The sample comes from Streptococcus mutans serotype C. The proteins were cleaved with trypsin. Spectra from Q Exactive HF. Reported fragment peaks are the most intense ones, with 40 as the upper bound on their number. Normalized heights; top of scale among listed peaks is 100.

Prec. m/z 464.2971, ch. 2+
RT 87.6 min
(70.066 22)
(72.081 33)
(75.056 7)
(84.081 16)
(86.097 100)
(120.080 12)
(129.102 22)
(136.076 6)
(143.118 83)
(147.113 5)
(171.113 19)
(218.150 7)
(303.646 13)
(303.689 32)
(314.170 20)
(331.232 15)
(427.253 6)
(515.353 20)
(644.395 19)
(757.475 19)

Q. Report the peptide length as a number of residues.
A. Its length is 9 residues.

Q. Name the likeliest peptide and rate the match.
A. GILEAILAK [almost certain]

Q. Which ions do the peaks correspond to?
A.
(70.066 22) ?
(72.081 33) ?
(75.056 7) ?
(84.081 16) immonium K-NH3
(86.097 100) immonium L/I
(120.080 12) ?
(129.102 22) y1-H2O
(136.076 6) ?
(143.118 83) a2
(147.113 5) y1
(171.113 19) b2
(218.150 7) y2
(303.646 13) ?
(303.689 32) ?
(314.170 20) internal-LEA
(331.232 15) y3
(427.253 6) internal-ILEA
(515.353 20) y5
(644.395 19) y6
(757.475 19) y7

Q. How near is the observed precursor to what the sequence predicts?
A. Compared with the calculated m/z (464.2973), the error amounts to -0.5 ppm.